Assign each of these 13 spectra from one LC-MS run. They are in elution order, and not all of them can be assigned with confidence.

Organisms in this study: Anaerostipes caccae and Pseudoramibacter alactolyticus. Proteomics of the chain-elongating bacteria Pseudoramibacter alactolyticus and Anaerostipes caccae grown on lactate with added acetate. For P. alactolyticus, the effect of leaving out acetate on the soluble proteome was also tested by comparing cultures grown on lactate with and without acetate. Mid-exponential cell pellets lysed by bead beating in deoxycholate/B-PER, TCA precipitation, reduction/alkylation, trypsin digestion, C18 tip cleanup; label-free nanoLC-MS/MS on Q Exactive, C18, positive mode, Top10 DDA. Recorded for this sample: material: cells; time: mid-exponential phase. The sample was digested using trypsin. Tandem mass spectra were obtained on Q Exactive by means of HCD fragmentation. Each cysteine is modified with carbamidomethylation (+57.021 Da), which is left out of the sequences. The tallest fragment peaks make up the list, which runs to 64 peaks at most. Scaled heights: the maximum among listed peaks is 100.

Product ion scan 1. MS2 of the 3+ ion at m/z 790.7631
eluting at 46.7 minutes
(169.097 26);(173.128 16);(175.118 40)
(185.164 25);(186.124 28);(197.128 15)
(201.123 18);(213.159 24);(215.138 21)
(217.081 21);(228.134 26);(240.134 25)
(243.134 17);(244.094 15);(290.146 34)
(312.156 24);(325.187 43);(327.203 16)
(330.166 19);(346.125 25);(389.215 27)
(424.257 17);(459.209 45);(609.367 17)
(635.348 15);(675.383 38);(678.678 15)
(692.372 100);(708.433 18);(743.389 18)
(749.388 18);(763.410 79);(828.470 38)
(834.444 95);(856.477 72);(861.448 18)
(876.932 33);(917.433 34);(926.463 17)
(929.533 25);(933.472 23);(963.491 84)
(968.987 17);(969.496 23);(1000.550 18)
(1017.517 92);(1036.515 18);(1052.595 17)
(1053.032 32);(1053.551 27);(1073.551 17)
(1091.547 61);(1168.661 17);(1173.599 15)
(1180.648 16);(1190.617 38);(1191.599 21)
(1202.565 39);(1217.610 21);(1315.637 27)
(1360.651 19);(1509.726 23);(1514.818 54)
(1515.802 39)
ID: ISEEIGKVPVQVQEAAGFVVN(deam)R, probability 99%
Modifications: deamidation on N21
Calculated monoisotopic mass: 2369.2591 Da
Intensity explained: 54%
Bond coverage: 15 of 21
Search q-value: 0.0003
From protein: 3-hydroxybutyryl-CoA dehydrogenase (HMP0721_1665, E6MHW0)
Organism: Pseudoramibacter alactolyticus
Fragment matches:
(169.097 26) [unknown];(173.128 16) [a2];(175.118 40) [y1]
(185.164 25) [unknown];(186.124 28) [int GK];(197.128 15) [int VP]
(201.123 18) [b2];(213.159 24) [unknown];(215.138 21) [int EI-CO]
(217.081 21) [int SE];(228.134 26) [int VQ];(240.134 25) [unknown]
(243.134 17) [int EI];(244.094 15) [unknown];(290.146 34) [y2]
(312.156 24) [b3-H2O];(325.187 43) [int PVQ];(327.203 16) [int VQV]
(330.166 19) [b3];(346.125 25) [int SEE];(389.215 27) [y3]
(424.257 17) [int VPVQ];(459.209 45) [b4];(609.367 17) [unknown]
(635.348 15) [y5];(675.383 38) [unknown];(678.678 15) [unknown]
(692.372 100) [y6];(708.433 18) [unknown];(743.389 18) [unknown]
(749.388 18) [y14-NH3 2+];(763.410 79) [y7];(828.470 38) [unknown]
(834.444 95) [y8];(856.477 72) [b8];(861.448 18) [unknown]
(876.932 33) [unknown];(917.433 34) [unknown];(926.463 17) [unknown]
(929.533 25) [unknown];(933.472 23) [unknown];(963.491 84) [y9]
(968.987 17) [unknown];(969.496 23) [unknown];(1000.550 18) [unknown]
(1017.517 92) [unknown];(1036.515 18) [unknown];(1052.595 17) [b10]
(1053.032 32) [unknown];(1053.551 27) [unknown];(1073.551 17) [unknown]
(1091.547 61) [y10];(1168.661 17) [unknown];(1173.599 15) [y11-NH3]
(1180.648 16) [b11];(1190.617 38) [y11];(1191.599 21) [unknown]
(1202.565 39) [unknown];(1217.610 21) [unknown];(1315.637 27) [unknown]
(1360.651 19) [unknown];(1509.726 23) [unknown];(1514.818 54) [unknown]
(1515.802 39) [unknown]

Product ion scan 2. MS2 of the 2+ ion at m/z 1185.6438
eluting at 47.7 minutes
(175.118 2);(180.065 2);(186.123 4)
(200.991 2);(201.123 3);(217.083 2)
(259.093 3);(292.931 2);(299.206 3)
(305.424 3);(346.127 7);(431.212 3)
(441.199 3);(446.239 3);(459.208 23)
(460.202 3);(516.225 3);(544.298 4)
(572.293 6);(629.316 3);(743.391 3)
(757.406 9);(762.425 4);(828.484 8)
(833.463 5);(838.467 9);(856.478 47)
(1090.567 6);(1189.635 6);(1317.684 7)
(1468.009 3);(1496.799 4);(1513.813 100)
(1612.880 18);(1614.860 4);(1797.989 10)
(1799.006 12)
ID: ISEEIGKVPVQVQEAAGFVVNR selected as M+1, probability 99%
Modifications: none
Calculated monoisotopic mass: 2368.2751 Da
Intensity explained: 92%
Bond coverage: 12 of 21
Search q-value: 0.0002
From protein: 3-hydroxybutyryl-CoA dehydrogenase (HMP0721_1665, E6MHW0)
Organism: Pseudoramibacter alactolyticus
Fragment matches:
(175.118 2) [y1];(180.065 2) [unknown];(186.123 4) [int GK]
(200.991 2) [unknown];(201.123 3) [b2];(217.083 2) [int SE]
(259.093 3) [int EE];(292.931 2) [unknown];(299.206 3) [int IGK]
(305.424 3) [unknown];(346.127 7) [int SEE];(431.212 3) [a4]
(441.199 3) [b4-H2O];(446.239 3) [unknown];(459.208 23) [b4]
(460.202 3) [unknown];(516.225 3) [unknown];(544.298 4) [a5]
(572.293 6) [b5];(629.316 3) [b6];(743.391 3) [unknown]
(757.406 9) [b7];(762.425 4) [y7];(828.484 8) [a8]
(833.463 5) [y8];(838.467 9) [b8-H2O];(856.478 47) [b8]
(1090.567 6) [y10];(1189.635 6) [y11];(1317.684 7) [y12]
(1468.009 3) [unknown];(1496.799 4) [y14-NH3];(1513.813 100) [y14]
(1612.880 18) [y15];(1614.860 4) [unknown];(1797.989 10) [y17]
(1799.006 12) [y17 iso1]

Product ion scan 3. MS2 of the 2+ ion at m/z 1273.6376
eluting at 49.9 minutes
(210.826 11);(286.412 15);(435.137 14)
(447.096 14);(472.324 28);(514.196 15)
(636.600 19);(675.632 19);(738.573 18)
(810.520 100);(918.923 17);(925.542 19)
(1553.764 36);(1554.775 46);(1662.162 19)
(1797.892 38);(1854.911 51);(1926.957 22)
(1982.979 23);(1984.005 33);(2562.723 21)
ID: AFSSAVGAGPFPTEDADDPQIAIIR selected as M+1, probability 90%
Modifications: none
Calculated monoisotopic mass: 2544.2496 Da
Intensity explained: 59%
Bond coverage: 7 of 24
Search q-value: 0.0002
From protein: Adenylosuccinate synthetase (purA, E6MJV0)
Organism: Pseudoramibacter alactolyticus
Fragment matches:
(210.826 11) [unknown];(286.412 15) [unknown];(435.137 14) [unknown]
(447.096 14) [unknown];(472.324 28) [y4];(514.196 15) [unknown]
(636.600 19) [unknown];(675.632 19) [unknown];(738.573 18) [unknown]
(810.520 100) [y7];(918.923 17) [unknown];(925.542 19) [y8]
(1553.764 36) [y14];(1554.775 46) [y14 iso1];(1662.162 19) [unknown]
(1797.892 38) [y16];(1854.911 51) [y17];(1926.957 22) [unknown]
(1982.979 23) [y19];(1984.005 33) [unknown];(2562.723 21) [unknown]

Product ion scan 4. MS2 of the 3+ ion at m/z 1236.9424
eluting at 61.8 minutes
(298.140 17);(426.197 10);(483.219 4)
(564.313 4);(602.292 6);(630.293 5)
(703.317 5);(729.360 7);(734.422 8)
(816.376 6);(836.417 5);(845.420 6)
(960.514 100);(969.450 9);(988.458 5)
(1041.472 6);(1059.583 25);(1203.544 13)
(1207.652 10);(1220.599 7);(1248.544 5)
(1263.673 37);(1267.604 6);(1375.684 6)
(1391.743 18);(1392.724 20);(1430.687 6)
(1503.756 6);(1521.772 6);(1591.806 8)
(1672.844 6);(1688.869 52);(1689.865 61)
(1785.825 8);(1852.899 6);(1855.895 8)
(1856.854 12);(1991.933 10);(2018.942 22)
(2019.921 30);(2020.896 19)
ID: AMSDALNIPHGIGTYGADAYPAEQGFVPEAVFLER selected as M+2, probability 80%; AMSDALNIPHGIGTYGADAYPAEQ(deam)GFVPEAVFLER selected as M+1, probability 10%
A deamidated peptide is hard to tell from a heavier isotope of the unmodified one.
From protein: Alcohol dehydrogenase, iron-dependent (HMP0721_2053, E6MJ68)
Organism: Pseudoramibacter alactolyticus
Fragment matches, taking the likeliest candidate:
(298.140 17) [int PAE];(426.197 10) [int PAEQ];(483.219 4) [int PAEQG]
(564.313 4) [y4];(602.292 6) [b12-NH3 2+];(630.293 5) [unknown]
(703.317 5) [b7];(729.360 7) [unknown];(734.422 8) [y6]
(816.376 6) [b8];(836.417 5) [y15-NH3 2+];(845.420 6) [unknown]
(960.514 100) [y8];(969.450 9) [unknown];(988.458 5) [unknown]
(1041.472 6) [unknown];(1059.583 25) [y9];(1203.544 13) [unknown]
(1207.652 10) [unknown];(1220.599 7) [b12];(1248.544 5) [unknown]
(1263.673 37) [y11];(1267.604 6) [unknown];(1375.684 6) [unknown]
(1391.743 18) [y12];(1392.724 20) [unknown];(1430.687 6) [unknown]
(1503.756 6) [y13-NH3];(1521.772 6) [unknown];(1591.806 8) [y14]
(1672.844 6) [unknown];(1688.869 52) [y15];(1689.865 61) [y15 iso1]
(1785.825 8) [unknown];(1852.899 6) [unknown];(1855.895 8) [b19]
(1856.854 12) [unknown];(1991.933 10) [unknown];(2018.942 22) [b20]
(2019.921 30) [unknown];(2020.896 19) [unknown]

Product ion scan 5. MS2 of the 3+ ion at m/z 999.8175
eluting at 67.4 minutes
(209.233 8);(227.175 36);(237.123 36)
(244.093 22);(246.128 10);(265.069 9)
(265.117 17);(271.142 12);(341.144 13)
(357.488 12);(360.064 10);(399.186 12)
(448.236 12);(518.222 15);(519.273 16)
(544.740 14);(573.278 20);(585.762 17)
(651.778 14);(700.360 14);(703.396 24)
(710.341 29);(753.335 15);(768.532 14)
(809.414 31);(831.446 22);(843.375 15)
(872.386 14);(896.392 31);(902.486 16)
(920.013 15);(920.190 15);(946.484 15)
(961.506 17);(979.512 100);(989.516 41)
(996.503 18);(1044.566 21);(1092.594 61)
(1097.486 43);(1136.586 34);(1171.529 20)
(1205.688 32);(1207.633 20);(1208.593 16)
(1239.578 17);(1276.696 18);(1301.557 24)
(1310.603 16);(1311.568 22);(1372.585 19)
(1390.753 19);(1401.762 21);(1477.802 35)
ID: AVMHDAQCLAGM(ox)AFSNALLGIVHSMAHK selected as M+1, probability 90%
Modifications: oxidation on M12
Calculated monoisotopic mass: 2995.4289 Da
Intensity explained: 45%
Bond coverage: 13 of 27
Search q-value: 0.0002
From protein: Alcohol dehydrogenase, iron-dependent (HMP0721_2053, E6MJ68)
Organism: Pseudoramibacter alactolyticus
Fragment matches:
(209.233 8) [unknown];(227.175 36) [int LL];(237.123 36) [unknown]
(244.093 22) [unknown];(246.128 10) [unknown];(265.069 9) [unknown]
(265.117 17) [unknown];(271.142 12) [unknown];(341.144 13) [unknown]
(357.488 12) [unknown];(360.064 10) [unknown];(399.186 12) [unknown]
(448.236 12) [unknown];(518.222 15) [unknown];(519.273 16) [unknown]
(544.740 14) [unknown];(573.278 20) [y5];(585.762 17) [unknown]
(651.778 14) [unknown];(700.360 14) [unknown];(703.396 24) [unknown]
(710.341 29) [y6];(753.335 15) [b7];(768.532 14) [unknown]
(809.414 31) [y7];(831.446 22) [unknown];(843.375 15) [unknown]
(872.386 14) [unknown];(896.392 31) [b17 2+];(902.486 16) [unknown]
(920.013 15) [unknown];(920.190 15) [unknown];(946.484 15) [unknown]
(961.506 17) [y9-H2O];(979.512 100) [y9];(989.516 41) [unknown]
(996.503 18) [unknown];(1044.566 21) [unknown];(1092.594 61) [y10]
(1097.486 43) [b10];(1136.586 34) [unknown];(1171.529 20) [unknown]
(1205.688 32) [y11];(1207.633 20) [unknown];(1208.593 16) [unknown]
(1239.578 17) [unknown];(1276.696 18) [y12];(1301.557 24) [b12]
(1310.603 16) [unknown];(1311.568 22) [unknown];(1372.585 19) [b13]
(1390.753 19) [y13];(1401.762 21) [unknown];(1477.802 35) [y14]

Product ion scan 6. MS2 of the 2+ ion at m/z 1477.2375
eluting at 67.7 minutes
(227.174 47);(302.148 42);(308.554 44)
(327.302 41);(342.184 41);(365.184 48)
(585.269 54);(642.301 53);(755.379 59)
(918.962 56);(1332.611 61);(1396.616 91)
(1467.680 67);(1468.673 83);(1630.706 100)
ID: ILVPMINEGIEIYAAGTASAEDIDTAM(ox)K selected as M+1, probability 60%
Fragment matches:
(227.174 47) [b2];(302.148 42) [unknown];(308.554 44) [unknown]
(327.302 41) [unknown];(342.184 41) [int PMI];(365.184 48) [y3]
(585.269 54) [int PMINE];(642.301 53) [unknown];(755.379 59) [unknown]
(918.962 56) [unknown];(1332.611 61) [unknown];(1396.616 91) [y14]
(1467.680 67) [y15];(1468.673 83) [y15 iso1];(1630.706 100) [y16]

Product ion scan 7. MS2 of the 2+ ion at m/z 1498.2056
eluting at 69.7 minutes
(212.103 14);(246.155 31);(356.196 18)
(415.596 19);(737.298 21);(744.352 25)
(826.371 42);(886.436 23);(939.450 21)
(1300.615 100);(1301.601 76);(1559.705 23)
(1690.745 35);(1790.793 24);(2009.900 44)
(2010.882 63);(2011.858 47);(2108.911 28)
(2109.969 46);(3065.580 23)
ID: GYNPVNQIVGYVMSGDPTYITSYNDAR selected as M+1, probability 90%
Modifications: none
Calculated monoisotopic mass: 2993.3865 Da
Intensity explained: 49%
Bond coverage: 8 of 26
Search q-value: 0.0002
From protein: Uncharacterized protein (HMP0721_1019, E6MG86)
Organism: Pseudoramibacter alactolyticus
Fragment matches:
(212.103 14) [int NP];(246.155 31) [y2];(356.196 18) [int NQI]
(415.596 19) [unknown];(737.298 21) [unknown];(744.352 25) [unknown]
(826.371 42) [y7];(886.436 23) [b8];(939.450 21) [y8]
(1300.615 100) [y11];(1301.601 76) [unknown];(1559.705 23) [y14]
(1690.745 35) [y15];(1790.793 24) [unknown];(2009.900 44) [y18]
(2010.882 63) [unknown];(2011.858 47) [unknown];(2108.911 28) [unknown]
(2109.969 46) [unknown];(3065.580 23) [unknown]

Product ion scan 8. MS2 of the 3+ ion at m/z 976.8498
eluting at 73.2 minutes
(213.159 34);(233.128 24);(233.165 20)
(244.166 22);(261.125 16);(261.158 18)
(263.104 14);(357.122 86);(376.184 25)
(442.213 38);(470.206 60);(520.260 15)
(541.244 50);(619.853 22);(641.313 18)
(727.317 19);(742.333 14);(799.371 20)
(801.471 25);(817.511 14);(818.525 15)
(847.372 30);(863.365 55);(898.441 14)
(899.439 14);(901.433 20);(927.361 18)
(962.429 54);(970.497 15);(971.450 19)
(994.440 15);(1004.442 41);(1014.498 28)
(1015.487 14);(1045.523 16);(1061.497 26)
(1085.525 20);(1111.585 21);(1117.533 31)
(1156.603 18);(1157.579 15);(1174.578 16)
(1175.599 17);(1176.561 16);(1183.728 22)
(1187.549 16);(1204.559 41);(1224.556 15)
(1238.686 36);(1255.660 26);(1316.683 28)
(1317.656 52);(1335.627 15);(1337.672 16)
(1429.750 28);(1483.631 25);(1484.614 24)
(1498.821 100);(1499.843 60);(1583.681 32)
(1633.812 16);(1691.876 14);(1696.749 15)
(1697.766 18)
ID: VITPPETTMSM(ox)IIPYPTLEEAIAAVPK, probability 15%; VITPPETTM(ox)SMIIPYPTLEEAIAAVPK, probability 10%
Localization is not certain.
Fragment matches, taking the likeliest candidate:
(213.159 34) [b2];(233.128 24) [unknown];(233.165 20) [unknown]
(244.166 22) [y2];(261.125 16) [unknown];(261.158 18) [unknown]
(263.104 14) [unknown];(357.122 86) [unknown];(376.184 25) [unknown]
(442.213 38) [unknown];(470.206 60) [unknown];(520.260 15) [unknown]
(541.244 50) [unknown];(619.853 22) [y12 2+];(641.313 18) [unknown]
(727.317 19) [unknown];(742.333 14) [unknown];(799.371 20) [unknown]
(801.471 25) [unknown];(817.511 14) [unknown];(818.525 15) [unknown]
(847.372 30) [unknown];(863.365 55) [unknown];(898.441 14) [unknown]
(899.439 14) [unknown];(901.433 20) [unknown];(927.361 18) [unknown]
(962.429 54) [unknown];(970.497 15) [b9];(971.450 19) [unknown]
(994.440 15) [unknown];(1004.442 41) [unknown];(1014.498 28) [unknown]
(1015.487 14) [unknown];(1045.523 16) [unknown];(1061.497 26) [unknown]
(1085.525 20) [unknown];(1111.585 21) [unknown];(1117.533 31) [unknown]
(1156.603 18) [unknown];(1157.579 15) [unknown];(1174.578 16) [unknown]
(1175.599 17) [unknown];(1176.561 16) [a11];(1183.728 22) [unknown]
(1187.549 16) [unknown];(1204.559 41) [b11];(1224.556 15) [unknown]
(1238.686 36) [y12];(1255.660 26) [unknown];(1316.683 28) [unknown]
(1317.656 52) [b12];(1335.627 15) [unknown];(1337.672 16) [unknown]
(1429.750 28) [unknown];(1483.631 25) [unknown];(1484.614 24) [unknown]
(1498.821 100) [y14];(1499.843 60) [unknown];(1583.681 32) [unknown]
(1633.812 16) [unknown];(1691.876 14) [unknown];(1696.749 15) [unknown]
(1697.766 18) [unknown]

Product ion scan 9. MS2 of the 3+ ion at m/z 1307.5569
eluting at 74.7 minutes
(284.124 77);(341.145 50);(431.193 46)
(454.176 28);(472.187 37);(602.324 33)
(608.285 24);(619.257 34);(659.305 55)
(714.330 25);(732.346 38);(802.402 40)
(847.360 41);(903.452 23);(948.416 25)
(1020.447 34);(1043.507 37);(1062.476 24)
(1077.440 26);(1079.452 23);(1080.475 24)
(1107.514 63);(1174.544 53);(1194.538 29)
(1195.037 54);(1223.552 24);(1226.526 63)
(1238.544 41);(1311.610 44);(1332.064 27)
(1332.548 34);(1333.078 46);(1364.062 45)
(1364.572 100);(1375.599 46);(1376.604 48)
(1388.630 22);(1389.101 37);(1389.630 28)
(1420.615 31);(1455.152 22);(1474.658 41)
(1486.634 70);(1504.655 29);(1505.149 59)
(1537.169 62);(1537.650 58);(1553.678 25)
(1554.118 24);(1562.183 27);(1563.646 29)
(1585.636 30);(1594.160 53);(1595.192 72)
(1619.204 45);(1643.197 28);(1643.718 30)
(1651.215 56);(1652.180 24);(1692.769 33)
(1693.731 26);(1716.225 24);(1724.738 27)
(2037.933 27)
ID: MGPGEFLDTMICDGLEDTFNHYHMGM(ox)TAENIAER selected as M+2, probability 90%
Modifications: oxidation on M26
Calculated monoisotopic mass: 3917.6464 Da
Intensity explained: 56%
Bond coverage: 15 of 33
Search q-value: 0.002
From protein: Acetyl-CoA acetyltransferase (HMP0721_1667, E6MHW2)
Organism: Pseudoramibacter alactolyticus
Fragment matches:
(284.124 77) [int PGE];(341.145 50) [int GPGE];(431.193 46) [int PGEF]
(454.176 28) [b5-H2O];(472.187 37) [b5];(602.324 33) [y5]
(608.285 24) [unknown];(619.257 34) [b6];(659.305 55) [int PGEFLD]
(714.330 25) [b7-H2O];(732.346 38) [b7];(802.402 40) [y7]
(847.360 41) [b8];(903.452 23) [y8];(948.416 25) [b9]
(1020.447 34) [unknown];(1043.507 37) [y10-CH4SO];(1062.476 24) [unknown]
(1077.440 26) [unknown];(1079.452 23) [b10];(1080.475 24) [unknown]
(1107.514 63) [y10];(1174.544 53) [b11-H2O];(1194.538 29) [y21-CH4SO 2+]
(1195.037 54) [y21-CH4SO 2+ iso1];(1223.552 24) [unknown];(1226.526 63) [y21 2+]
(1238.544 41) [y11];(1311.610 44) [y12-CH4SO];(1332.064 27) [b23-H2O 2+]
(1332.548 34) [b23-NH3 2+];(1333.078 46) [unknown];(1364.062 45) [y23 2+]
(1364.572 100) [y23 2+ iso1];(1375.599 46) [y12];(1376.604 48) [y12 iso1]
(1388.630 22) [unknown];(1389.101 37) [unknown];(1389.630 28) [unknown]
(1420.615 31) [y24 2+];(1455.152 22) [unknown];(1474.658 41) [unknown]
(1486.634 70) [unknown];(1504.655 29) [unknown];(1505.149 59) [unknown]
(1537.169 62) [unknown];(1537.650 58) [unknown];(1553.678 25) [unknown]
(1554.118 24) [unknown];(1562.183 27) [unknown];(1563.646 29) [unknown]
(1585.636 30) [b28-H2O 2+];(1594.160 53) [y27 2+];(1595.192 72) [unknown]
(1619.204 45) [unknown];(1643.197 28) [unknown];(1643.718 30) [unknown]
(1651.215 56) [unknown];(1652.180 24) [unknown];(1692.769 33) [unknown]
(1693.731 26) [unknown];(1716.225 24) [b30 2+];(1724.738 27) [unknown]
(2037.933 27) [unknown]

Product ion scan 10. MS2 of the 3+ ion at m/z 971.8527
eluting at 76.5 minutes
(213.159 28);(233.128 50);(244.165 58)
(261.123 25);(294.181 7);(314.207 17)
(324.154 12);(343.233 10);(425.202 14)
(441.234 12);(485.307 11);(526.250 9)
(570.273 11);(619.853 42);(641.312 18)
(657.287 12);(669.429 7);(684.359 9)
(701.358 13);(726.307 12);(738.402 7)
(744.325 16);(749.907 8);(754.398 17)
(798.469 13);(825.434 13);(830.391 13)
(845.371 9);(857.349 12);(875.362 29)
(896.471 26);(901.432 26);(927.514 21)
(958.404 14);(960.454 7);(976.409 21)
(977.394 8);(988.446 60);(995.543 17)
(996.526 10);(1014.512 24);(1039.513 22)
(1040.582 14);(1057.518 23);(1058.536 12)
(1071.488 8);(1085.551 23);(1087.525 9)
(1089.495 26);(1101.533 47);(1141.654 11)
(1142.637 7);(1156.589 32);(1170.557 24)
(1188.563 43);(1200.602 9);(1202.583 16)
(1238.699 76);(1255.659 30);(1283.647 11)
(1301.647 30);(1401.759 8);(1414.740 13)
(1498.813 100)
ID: VITPPETTMSMIIPYPTLEEAIAAVPK selected as M+1, probability 99%
Modifications: none
Calculated monoisotopic mass: 2911.5327 Da
Intensity explained: 56%
Bond coverage: 16 of 26
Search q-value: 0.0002
From protein: Putative glycolate oxidase, subunit GlcD (HMP0721_1530, E6MHP5)
Organism: Pseudoramibacter alactolyticus
Fragment matches:
(213.159 28) [b2];(233.128 50) [int PY-CO];(244.165 58) [y2]
(261.123 25) [int PY];(294.181 7) [unknown];(314.207 17) [b3]
(324.154 12) [int PPE];(343.233 10) [y3];(425.202 14) [int TPPE]
(441.234 12) [int PTLE];(485.307 11) [y5];(526.250 9) [int PPETT]
(570.273 11) [int PTLEE];(619.853 42) [y12 2+];(641.312 18) [int PTLEEA]
(657.287 12) [int PPETTM];(669.429 7) [y7];(684.359 9) [unknown]
(701.358 13) [unknown];(726.307 12) [unknown];(738.402 7) [b7]
(744.325 16) [unknown];(749.907 8) [y14 2+];(754.398 17) [unknown]
(798.469 13) [y8];(825.434 13) [unknown];(830.391 13) [unknown]
(845.371 9) [unknown];(857.349 12) [unknown];(875.362 29) [unknown]
(896.471 26) [unknown];(901.432 26) [unknown];(927.514 21) [y9]
(958.404 14) [unknown];(960.454 7) [unknown];(976.409 21) [unknown]
(977.394 8) [unknown];(988.446 60) [unknown];(995.543 17) [unknown]
(996.526 10) [unknown];(1014.512 24) [unknown];(1039.513 22) [b10-H2O]
(1040.582 14) [unknown];(1057.518 23) [b10];(1058.536 12) [unknown]
(1071.488 8) [unknown];(1085.551 23) [unknown];(1087.525 9) [unknown]
(1089.495 26) [unknown];(1101.533 47) [unknown];(1141.654 11) [y11]
(1142.637 7) [unknown];(1156.589 32) [unknown];(1170.557 24) [b11-H2O]
(1188.563 43) [b11];(1200.602 9) [unknown];(1202.583 16) [unknown]
(1238.699 76) [y12];(1255.659 30) [unknown];(1283.647 11) [b12-H2O]
(1301.647 30) [b12];(1401.759 8) [y13];(1414.740 13) [b13]
(1498.813 100) [y14]

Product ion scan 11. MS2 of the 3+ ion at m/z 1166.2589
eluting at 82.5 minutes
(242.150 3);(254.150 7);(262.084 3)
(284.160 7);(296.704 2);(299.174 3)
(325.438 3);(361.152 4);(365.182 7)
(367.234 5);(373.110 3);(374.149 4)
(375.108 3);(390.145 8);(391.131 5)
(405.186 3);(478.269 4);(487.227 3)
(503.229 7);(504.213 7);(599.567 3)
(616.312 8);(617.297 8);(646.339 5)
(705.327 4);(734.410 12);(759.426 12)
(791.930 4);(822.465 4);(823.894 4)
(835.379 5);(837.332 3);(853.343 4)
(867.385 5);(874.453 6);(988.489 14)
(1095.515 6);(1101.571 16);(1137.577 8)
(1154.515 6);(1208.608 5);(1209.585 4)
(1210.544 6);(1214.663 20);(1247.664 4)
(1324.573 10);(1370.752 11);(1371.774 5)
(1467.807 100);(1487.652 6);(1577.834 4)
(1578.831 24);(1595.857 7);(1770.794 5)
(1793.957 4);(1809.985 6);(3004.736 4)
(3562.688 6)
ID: M(ox)NQ(deam)IISYDLDNYTVTIQPGVLLNDLAEDALK, probability 60%; M(ox)N(deam)QIISYDLDNYTVTIQPGVLLNDLAEDALK, probability 30%
Localization is not certain.
From protein: Putative glycolate oxidase, subunit GlcD (HMP0721_1530, E6MHP5)
Organism: Pseudoramibacter alactolyticus
Fragment matches, taking the likeliest candidate:
(242.150 3) [int IQ];(254.150 7) [int PGV];(262.084 3) [b2]
(284.160 7) [unknown];(296.704 2) [unknown];(299.174 3) [unknown]
(325.438 3) [unknown];(361.152 4) [unknown];(365.182 7) [unknown]
(367.234 5) [int PGVL];(373.110 3) [unknown];(374.149 4) [unknown]
(375.108 3) [unknown];(390.145 8) [unknown];(391.131 5) [b3]
(405.186 3) [unknown];(478.269 4) [unknown];(487.227 3) [unknown]
(503.229 7) [unknown];(504.213 7) [b4];(599.567 3) [unknown]
(616.312 8) [unknown];(617.297 8) [b5];(646.339 5) [y6]
(705.327 4) [unknown];(734.410 12) [y14 2+];(759.426 12) [y7]
(791.930 4) [unknown];(822.465 4) [unknown];(823.894 4) [unknown]
(835.379 5) [unknown];(837.332 3) [unknown];(853.343 4) [unknown]
(867.385 5) [b7];(874.453 6) [y8];(988.489 14) [y9]
(1095.515 6) [b9];(1101.571 16) [y10];(1137.577 8) [unknown]
(1154.515 6) [unknown];(1208.608 5) [unknown];(1209.585 4) [unknown]
(1210.544 6) [b10];(1214.663 20) [y11];(1247.664 4) [unknown]
(1324.573 10) [b11];(1370.752 11) [y13];(1371.774 5) [unknown]
(1467.807 100) [y14];(1487.652 6) [b12];(1577.834 4) [y15-H2O]
(1578.831 24) [y15-NH3];(1595.857 7) [y15];(1770.794 5) [b15-H2O]
(1793.957 4) [unknown];(1809.985 6) [y17];(3004.736 4) [unknown]
(3562.688 6) [unknown]

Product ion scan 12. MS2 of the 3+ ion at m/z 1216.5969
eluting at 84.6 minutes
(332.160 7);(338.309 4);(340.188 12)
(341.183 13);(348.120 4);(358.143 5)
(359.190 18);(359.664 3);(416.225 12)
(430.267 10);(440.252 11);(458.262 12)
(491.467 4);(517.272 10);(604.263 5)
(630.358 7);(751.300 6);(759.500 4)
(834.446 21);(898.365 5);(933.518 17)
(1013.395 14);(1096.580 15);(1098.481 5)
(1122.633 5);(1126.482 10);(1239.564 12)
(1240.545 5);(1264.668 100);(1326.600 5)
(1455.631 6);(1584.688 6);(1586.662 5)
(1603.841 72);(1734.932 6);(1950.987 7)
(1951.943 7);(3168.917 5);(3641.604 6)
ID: GSTIVPLYDDM(ox)FDILSEMPELPAYVGFITGPSR selected as M+1, probability 60%; GSTIVPLYDDMFDILSEM(ox)PELPAYVGFITGPSR selected as M+1, probability 25%; GSTIVP(ox)LYDDMFDILSEMPELPAYVGFITGPSR selected as M+1, probability 5%
Localization is not certain.
From protein: LUD domain-containing protein (HMP0721_2472, E6MKD6)
Organism: Pseudoramibacter alactolyticus
Fragment matches, taking the likeliest candidate:
(332.160 7) [int PAY];(338.309 4) [unknown];(340.188 12) [int PEL]
(341.183 13) [b4-H2O];(348.120 4) [int SEM];(358.143 5) [int EMP]
(359.190 18) [b4];(359.664 3) [unknown];(416.225 12) [y4]
(430.267 10) [a5];(440.252 11) [b5-H2O];(458.262 12) [b5]
(491.467 4) [unknown];(517.272 10) [y5];(604.263 5) [int PLYDD]
(630.358 7) [y6];(751.300 6) [int PLYDDM(ox)];(759.500 4) [unknown]
(834.446 21) [y8];(898.365 5) [unknown];(933.518 17) [y9]
(1013.395 14) [unknown];(1096.580 15) [y10];(1098.481 5) [unknown]
(1122.633 5) [unknown];(1126.482 10) [unknown];(1239.564 12) [unknown]
(1240.545 5) [unknown];(1264.668 100) [y12];(1326.600 5) [unknown]
(1455.631 6) [unknown];(1584.688 6) [unknown];(1586.662 5) [unknown]
(1603.841 72) [y15];(1734.932 6) [unknown];(1950.987 7) [y18]
(1951.943 7) [unknown];(3168.917 5) [unknown];(3641.604 6) [unknown]

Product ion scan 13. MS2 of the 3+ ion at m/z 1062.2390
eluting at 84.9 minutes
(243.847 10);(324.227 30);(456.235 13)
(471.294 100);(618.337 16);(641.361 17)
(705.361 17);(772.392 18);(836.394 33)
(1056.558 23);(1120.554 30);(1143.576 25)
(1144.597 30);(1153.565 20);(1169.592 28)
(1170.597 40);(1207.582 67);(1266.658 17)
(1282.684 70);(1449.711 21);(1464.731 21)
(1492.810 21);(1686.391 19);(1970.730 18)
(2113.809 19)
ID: IGFPVANIENNLPLLIGSISGNIMSM(ox)PNLK selected as M+2, probability 90%
Modifications: oxidation on M26
Calculated monoisotopic mass: 3181.6879 Da
Intensity explained: 71%
Bond coverage: 10 of 29
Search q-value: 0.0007
From protein: Ribulose bisphosphate carboxylase large chain, catalytic domain protein (HMP0721_0955, E6MG22)
Organism: Pseudoramibacter alactolyticus
Fragment matches:
(243.847 10) [unknown];(324.227 30) [int LPL];(456.235 13) [unknown]
(471.294 100) [y4];(618.337 16) [y5];(641.361 17) [y6-CH4SO]
(705.361 17) [y6];(772.392 18) [unknown];(836.394 33) [y7]
(1056.558 23) [y10-CH4SO];(1120.554 30) [y10];(1143.576 25) [unknown]
(1144.597 30) [unknown];(1153.565 20) [unknown];(1169.592 28) [b11]
(1170.597 40) [b11 iso1];(1207.582 67) [y11];(1266.658 17) [unknown]
(1282.684 70) [b12];(1449.711 21) [unknown];(1464.731 21) [y14]
(1492.810 21) [b14];(1686.391 19) [unknown];(1970.730 18) [unknown]
(2113.809 19) [unknown]